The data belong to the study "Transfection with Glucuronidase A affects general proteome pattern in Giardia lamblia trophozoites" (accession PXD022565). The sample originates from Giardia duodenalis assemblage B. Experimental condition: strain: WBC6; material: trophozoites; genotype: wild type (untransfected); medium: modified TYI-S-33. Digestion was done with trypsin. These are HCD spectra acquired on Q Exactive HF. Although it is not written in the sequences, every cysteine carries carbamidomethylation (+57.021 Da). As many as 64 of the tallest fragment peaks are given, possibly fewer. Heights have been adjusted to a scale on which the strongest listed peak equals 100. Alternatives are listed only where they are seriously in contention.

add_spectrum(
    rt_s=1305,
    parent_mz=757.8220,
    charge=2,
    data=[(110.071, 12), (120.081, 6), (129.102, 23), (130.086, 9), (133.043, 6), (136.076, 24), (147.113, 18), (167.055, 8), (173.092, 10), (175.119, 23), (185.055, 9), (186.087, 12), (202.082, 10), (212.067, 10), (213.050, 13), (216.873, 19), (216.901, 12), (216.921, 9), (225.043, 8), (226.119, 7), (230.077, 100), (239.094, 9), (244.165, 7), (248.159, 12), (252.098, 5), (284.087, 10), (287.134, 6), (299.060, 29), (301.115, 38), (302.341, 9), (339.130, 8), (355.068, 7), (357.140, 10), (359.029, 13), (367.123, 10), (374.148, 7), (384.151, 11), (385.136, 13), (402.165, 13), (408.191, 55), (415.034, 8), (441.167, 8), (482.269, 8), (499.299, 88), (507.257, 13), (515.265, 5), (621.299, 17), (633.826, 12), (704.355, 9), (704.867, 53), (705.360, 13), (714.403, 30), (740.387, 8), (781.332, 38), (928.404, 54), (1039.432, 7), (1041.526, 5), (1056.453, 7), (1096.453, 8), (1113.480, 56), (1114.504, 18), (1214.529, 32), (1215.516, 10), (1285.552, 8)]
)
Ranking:
1. DNATGQFCNVCTK (prob. 99%)
Modified residues: only the fixed ones; Formula: C60H95N19O23S2; Precursor mass error: +0.3 ppm; Matched intensity: 56%; Residues whose order the peaks leave open: D1-N2
Fragment matches:
  147.113 y1
  248.159 y2
  408.191 y3
  507.257 y4
  621.299 y5
  781.332 y6
  928.404 y7
  1056.453 y8
  1113.480 y9
  1214.529 y10
  1285.552 y11
  230.077 b2
  301.115 b3
  402.165 b4
  129.102 y1-H2O
  130.086 y1-NH3
  1039.432 y8-NH3
  1096.453 y9-NH3
  212.067 b2-H2O
  213.050 b2-NH3
  284.087 b3-NH3
  384.151 b4-H2O
  385.136 b4-NH3
  441.167 b5-H2O
  202.082 a2
  173.092 internal AT
  186.087 internal NA
  287.134 internal NAT
  374.148 internal CNV
  120.081 imm F
  133.043 imm C(cam)